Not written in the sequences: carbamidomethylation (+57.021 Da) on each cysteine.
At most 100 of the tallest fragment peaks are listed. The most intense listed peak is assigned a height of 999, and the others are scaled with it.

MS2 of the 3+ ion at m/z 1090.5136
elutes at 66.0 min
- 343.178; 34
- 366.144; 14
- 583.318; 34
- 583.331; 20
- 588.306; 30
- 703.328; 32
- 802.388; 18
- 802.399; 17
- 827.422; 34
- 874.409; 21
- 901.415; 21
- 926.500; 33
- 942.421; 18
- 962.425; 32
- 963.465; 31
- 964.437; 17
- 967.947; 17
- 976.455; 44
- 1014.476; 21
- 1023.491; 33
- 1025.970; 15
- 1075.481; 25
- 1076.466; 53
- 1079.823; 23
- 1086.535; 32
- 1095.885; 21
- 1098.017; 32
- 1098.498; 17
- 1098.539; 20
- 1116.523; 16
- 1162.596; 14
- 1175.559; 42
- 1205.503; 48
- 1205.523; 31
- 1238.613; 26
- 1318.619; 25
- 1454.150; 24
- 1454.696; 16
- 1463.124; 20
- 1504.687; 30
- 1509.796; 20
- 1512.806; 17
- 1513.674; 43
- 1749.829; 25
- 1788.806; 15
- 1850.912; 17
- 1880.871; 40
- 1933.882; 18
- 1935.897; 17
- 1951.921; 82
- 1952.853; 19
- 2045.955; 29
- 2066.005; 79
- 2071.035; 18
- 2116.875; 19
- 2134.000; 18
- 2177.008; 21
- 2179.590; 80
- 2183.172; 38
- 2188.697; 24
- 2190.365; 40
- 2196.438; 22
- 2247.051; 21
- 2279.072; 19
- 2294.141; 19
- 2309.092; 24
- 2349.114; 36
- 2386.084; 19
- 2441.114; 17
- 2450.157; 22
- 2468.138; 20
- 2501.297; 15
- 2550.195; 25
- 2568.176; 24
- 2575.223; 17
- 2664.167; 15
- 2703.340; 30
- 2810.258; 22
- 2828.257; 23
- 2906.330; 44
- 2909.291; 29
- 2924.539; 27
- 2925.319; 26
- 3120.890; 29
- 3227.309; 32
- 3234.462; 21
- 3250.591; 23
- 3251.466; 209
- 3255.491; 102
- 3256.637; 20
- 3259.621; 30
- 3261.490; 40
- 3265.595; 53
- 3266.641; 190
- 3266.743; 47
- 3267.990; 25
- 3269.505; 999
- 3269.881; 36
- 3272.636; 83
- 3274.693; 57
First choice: YSIPFFMHPVSEMSLNALENCVDENTPK, 0.99
Mods: only the fixed ones; Intensity explained: 43%; Backbone bonds with an ion: 14 of 27; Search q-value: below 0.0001; Organism: Chryseobacterium nematophagum; Observed mass: 3268.519 Da; Residues whose order the peaks leave open: Y1-I3, P4-H8, S11-N16, E24-N25, P27-K28
Explained peaks:
588.306	y5
703.328	y6
802.399	y7
962.425	y8
1076.466	y9
1205.503	y10
1318.619	y11
1025.970	y18^2+
1075.481	y19^2+
2247.051	y20
2906.330	y25
1023.491	b8
1880.871	b16
1951.921	b17
976.455	b17^2+
2468.138	b21
2925.319	b25
1463.124	b25^2+
1513.674	b26^2+
1933.882	b17-H2O
967.947	b17-NH3^2+
2177.008	b19-NH3
2450.157	b21-H2O
2550.195	b22-NH3
2664.167	b23-H2O
1454.150	b25-H2O^2+
1504.687	b26-H2O^2+
3269.505	precursor

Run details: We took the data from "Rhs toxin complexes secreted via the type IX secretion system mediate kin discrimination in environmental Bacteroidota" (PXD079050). The sample was prepared from Chryseobacterium nematophagum. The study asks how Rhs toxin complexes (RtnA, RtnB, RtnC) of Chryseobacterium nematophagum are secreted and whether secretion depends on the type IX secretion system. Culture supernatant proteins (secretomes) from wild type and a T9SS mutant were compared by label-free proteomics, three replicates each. Sample details: material: culture supernatant (secreted proteins); time: overnight culture; extract: TCA precipitation. The protease used was trypsin. The mass spectrometer used for acquisition was timsTOF HT.